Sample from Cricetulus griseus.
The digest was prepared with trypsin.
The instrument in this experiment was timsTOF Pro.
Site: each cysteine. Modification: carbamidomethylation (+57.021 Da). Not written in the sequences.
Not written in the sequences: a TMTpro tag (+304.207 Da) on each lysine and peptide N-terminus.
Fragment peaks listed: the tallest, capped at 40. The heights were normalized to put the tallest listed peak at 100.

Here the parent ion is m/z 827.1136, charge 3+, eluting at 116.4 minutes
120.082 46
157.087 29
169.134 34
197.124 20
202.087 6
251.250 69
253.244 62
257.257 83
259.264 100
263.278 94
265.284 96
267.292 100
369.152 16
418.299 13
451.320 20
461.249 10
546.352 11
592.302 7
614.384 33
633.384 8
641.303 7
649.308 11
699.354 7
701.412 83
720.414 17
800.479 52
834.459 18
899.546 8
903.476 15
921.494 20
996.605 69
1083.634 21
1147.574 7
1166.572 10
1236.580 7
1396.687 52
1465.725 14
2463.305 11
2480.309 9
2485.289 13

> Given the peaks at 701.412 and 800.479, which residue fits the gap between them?
Taking the difference yields 99.067, in agreement with valine (V), residue mass 99.068.

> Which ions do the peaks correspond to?
451.32 [y1] | 614.38 [y2] | 701.41 [y3] | 800.48 [y4] | 899.55 [y5] | 996.61 [y6] | 1083.63 [y7] | 418.30 [b1] | 546.35 [b2] | 633.38 [b3] | 720.41 [b4] | 834.46 [b5] | 921.49 [b6] | 1396.69 [b10] | 903.48 [b6-H2O] | 1166.57 [b8-NH3] | 1465.73 [b11-H2O] | 120.08 [imm F]

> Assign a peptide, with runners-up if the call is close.
IQSSNSFDNVSPVVSYK
Estimated confidence: firm